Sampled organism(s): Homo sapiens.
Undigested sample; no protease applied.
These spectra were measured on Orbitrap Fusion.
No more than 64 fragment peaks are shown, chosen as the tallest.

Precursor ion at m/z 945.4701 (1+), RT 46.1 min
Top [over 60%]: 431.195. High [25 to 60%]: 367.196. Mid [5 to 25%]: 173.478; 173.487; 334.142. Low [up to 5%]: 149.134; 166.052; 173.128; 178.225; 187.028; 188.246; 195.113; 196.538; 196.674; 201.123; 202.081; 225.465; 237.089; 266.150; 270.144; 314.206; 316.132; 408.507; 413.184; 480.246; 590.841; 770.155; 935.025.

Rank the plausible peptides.
SLISNPPAM[Oxidation]
Reliability: secure, 99%

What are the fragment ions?
166.052: y1 | 173.128: a2 | 195.113: int PP | 201.123: b2 | 202.081: int SN | 237.089: y2 | 266.150: int PPA | 270.144: y3-CH4SO | 314.206: b3 | 316.132: y3-H2O | 334.142: y3 | 367.196: y4-CH4SO | 413.184: y4-H2O | 431.195: y4

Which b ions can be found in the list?
b2 and b3.

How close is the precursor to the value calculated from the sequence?
The computed m/z is 945.4710; the error is therefore -0.9 ppm.